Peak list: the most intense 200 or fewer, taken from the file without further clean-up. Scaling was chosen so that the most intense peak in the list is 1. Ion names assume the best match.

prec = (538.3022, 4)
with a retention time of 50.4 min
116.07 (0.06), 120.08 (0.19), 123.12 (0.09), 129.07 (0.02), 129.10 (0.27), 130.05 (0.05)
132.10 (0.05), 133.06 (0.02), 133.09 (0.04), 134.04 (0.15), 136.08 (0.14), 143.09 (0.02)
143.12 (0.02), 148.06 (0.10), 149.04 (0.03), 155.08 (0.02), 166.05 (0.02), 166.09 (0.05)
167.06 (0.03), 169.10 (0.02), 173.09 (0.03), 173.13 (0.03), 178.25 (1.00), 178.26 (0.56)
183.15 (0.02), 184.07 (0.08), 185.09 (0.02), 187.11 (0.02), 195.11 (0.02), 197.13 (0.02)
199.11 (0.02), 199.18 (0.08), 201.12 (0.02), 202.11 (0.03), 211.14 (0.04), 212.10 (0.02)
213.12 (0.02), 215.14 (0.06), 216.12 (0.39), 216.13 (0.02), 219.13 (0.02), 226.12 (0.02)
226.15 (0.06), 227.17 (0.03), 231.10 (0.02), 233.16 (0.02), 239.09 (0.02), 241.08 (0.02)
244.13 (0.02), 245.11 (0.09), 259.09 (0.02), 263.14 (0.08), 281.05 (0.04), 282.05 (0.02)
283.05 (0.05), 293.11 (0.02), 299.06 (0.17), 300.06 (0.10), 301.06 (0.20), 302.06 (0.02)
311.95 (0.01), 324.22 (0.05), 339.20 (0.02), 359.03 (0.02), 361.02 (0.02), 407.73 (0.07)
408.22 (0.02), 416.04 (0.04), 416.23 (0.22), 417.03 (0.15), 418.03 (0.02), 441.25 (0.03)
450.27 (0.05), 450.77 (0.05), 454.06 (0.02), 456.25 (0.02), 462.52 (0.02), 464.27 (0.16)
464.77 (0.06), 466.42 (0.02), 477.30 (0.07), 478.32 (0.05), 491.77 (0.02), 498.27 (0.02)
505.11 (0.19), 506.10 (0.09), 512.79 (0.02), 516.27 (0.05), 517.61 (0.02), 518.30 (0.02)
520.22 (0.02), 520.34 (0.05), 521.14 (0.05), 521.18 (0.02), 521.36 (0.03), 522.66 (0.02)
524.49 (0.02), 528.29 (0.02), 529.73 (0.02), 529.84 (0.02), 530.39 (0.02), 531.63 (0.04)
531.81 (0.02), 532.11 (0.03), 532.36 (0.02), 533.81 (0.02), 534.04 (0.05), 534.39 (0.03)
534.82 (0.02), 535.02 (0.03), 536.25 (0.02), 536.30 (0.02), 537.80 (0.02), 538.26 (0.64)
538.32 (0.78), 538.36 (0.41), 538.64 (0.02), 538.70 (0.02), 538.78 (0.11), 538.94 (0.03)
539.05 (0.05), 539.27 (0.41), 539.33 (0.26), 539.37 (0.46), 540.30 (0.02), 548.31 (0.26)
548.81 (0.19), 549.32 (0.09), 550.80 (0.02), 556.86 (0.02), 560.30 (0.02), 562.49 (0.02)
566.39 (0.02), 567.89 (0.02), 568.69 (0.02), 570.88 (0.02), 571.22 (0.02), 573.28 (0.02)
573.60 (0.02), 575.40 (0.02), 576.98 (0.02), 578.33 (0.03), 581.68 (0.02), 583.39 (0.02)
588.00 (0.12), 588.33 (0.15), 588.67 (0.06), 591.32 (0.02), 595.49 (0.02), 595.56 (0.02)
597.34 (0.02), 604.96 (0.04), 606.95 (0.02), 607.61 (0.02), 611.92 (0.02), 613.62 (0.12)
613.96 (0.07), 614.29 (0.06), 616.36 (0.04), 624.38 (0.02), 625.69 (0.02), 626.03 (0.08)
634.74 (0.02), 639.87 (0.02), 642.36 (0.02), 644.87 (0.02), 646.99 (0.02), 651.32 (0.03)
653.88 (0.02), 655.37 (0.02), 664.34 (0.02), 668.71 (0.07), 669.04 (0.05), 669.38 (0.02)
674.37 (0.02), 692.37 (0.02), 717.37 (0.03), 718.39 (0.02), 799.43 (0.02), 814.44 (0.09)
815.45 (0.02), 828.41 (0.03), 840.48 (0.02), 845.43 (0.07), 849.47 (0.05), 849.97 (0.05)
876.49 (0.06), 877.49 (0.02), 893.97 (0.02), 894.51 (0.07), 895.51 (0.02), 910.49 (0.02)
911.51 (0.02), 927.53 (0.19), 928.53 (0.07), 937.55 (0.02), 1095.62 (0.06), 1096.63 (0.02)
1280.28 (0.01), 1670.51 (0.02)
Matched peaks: y1 +D 134.04, y7 717.37, y8 +Q 845.43, y10²⁺ +PI 528.29, b2 +KP 226.15, b7 814.44, b7²⁺ 407.73, b8 +I 927.53, b8²⁺ 464.27, b9²⁺ +P 512.79, b10 +A 1095.62, b10²⁺ 548.31, y8-NH3 828.41, b12-NH3²⁺ 644.87, prec-NH3⁴⁺ 534.04, imm(F) 120.08, b8²⁺+i 464.77, b10²⁺+i 548.81, b10²⁺+2i 549.32, b7+i 815.45, b8+i 928.53, b10+i 1096.63
Interpretation: KPKDPTFIPAPIQAKTSPVD [0.90]
Modified residues: none; Formula: C99H160N24O29; Monoisotopic mass: 2149.1783 Da; Precursor error: +0.6 ppm; Explained intensity: 14%; Taxon: Homo sapiens; Neutral mass: 2149.180 Da; Order not shown by the fragments: K1-P2, K3-F7, P11-I12, A14-V19

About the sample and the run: Biological source: Homo sapiens. Conditions of this sample: material: brain tumor tissue; clinical group: medulloblastoma; extract: HLA class II immunoprecipitation (Tü39 and L243). These are peptides measured without any protease digest. MS2 spectra: HCD, acquired on Orbitrap Fusion Lumos.